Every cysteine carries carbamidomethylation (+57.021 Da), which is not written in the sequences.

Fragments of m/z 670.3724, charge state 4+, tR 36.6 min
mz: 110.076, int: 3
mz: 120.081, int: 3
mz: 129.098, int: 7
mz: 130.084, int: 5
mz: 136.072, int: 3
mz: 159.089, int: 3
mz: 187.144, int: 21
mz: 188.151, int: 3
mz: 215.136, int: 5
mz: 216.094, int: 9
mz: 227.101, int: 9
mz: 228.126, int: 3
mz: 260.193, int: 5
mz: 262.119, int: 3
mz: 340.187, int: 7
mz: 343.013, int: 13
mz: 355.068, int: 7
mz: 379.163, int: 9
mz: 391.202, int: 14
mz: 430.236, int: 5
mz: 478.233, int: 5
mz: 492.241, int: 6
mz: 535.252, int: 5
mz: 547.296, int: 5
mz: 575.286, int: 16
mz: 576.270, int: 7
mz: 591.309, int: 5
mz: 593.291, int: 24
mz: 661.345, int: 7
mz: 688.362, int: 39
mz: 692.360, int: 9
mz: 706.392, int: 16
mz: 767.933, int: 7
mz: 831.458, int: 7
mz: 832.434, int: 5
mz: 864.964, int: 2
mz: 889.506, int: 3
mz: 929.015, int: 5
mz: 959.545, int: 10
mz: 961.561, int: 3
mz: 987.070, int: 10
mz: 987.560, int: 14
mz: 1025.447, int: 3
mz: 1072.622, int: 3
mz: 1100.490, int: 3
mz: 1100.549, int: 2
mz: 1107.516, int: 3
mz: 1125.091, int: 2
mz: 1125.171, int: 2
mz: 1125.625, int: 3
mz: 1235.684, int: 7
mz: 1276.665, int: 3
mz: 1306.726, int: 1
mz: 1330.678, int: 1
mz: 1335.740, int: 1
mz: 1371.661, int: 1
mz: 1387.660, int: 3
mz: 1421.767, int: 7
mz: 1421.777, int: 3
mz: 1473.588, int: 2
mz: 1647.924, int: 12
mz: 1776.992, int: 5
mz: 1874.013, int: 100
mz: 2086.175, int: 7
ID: TLTNYIVPELLDAYIKNDDKVLK
Probability: 99%
Molecular formula: C123H200N28O38; Calculated monoisotopic mass: 2677.4578 Da; Backbone bonds with an ion: 15 of 22; Order taken from the database: T1-L2, T3-N4, N17-V21, L22-K23
Annotated peaks: 130.084 = y1-NH3 | 187.144 = a2 | 215.136 = b2 | 227.101 = int(PE) | 260.193 = y2 | 340.187 = int(PEL) | 379.163 = int(TNY) | 430.236 = b4 | 492.241 = int(LTNY) | 575.286 = b5-H2O | 576.270 = b5-NH3 | 593.291 = b5 | 688.362 = b6-H2O | 767.933 = y13++ | 831.458 = y7 | 929.015 = y16-NH3++ | 959.545 = y8 | 987.070 = y17++ | 1072.622 = y9 | 1235.684 = y10 | 1306.726 = y11 | 1421.767 = y12 | 1647.924 = y14 | 1776.992 = y15 | 1874.013 = y16 | 2086.175 = y18

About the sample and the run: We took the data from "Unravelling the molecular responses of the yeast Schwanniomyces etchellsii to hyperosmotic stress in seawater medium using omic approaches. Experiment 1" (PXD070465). Schwanniomyces etchellsii was grown in freshwater-based (YPD) or seawater-based (SW-YPD) medium and sampled at different growth stages. Proteomes were compared to find molecular features behind its halotolerance. Conditions of this sample: organism: Schwanniomyces etchellsii; strain: CECT 11406; material: yeast cells. The protease here was trypsin. Mass spectrometer used: TripleTOF 6600+.